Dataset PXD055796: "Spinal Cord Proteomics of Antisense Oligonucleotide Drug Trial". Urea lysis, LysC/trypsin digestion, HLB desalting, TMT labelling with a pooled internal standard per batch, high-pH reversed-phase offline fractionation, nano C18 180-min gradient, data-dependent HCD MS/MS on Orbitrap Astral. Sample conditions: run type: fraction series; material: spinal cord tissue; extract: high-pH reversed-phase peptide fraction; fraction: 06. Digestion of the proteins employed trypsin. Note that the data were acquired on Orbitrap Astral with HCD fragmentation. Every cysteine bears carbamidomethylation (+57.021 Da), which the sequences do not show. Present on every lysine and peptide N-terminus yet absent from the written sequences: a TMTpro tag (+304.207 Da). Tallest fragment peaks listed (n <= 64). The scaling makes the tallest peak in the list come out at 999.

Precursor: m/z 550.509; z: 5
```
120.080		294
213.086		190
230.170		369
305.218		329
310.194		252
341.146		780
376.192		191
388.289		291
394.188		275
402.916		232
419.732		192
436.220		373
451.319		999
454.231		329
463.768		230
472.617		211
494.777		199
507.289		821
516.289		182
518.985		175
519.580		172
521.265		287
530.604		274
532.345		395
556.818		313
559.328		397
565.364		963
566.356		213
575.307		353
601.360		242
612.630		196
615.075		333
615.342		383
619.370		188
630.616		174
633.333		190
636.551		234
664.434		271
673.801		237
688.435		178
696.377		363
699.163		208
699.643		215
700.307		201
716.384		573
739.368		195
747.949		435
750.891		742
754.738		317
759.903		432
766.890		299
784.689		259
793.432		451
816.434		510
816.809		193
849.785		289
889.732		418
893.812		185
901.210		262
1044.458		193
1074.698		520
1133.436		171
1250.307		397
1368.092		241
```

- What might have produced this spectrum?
  NLSLSGHVGFDSLPDQLVNK
Confidence in the match: very high, 99%

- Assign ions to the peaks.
  451.319: y1 | 565.364: y2 | 664.434: y3 | 559.328: y7++ | 532.345: b2 | 619.370: b3 | 507.289: b7++ | 556.818: b8++ | 716.384: b11++ | 759.903: b12++ | 816.434: b13++ | 601.360: b3-H2O | 750.891: b12-H2O++ | 341.146: PDQ internal | 454.231: LPDQ internal | 120.080: immonium F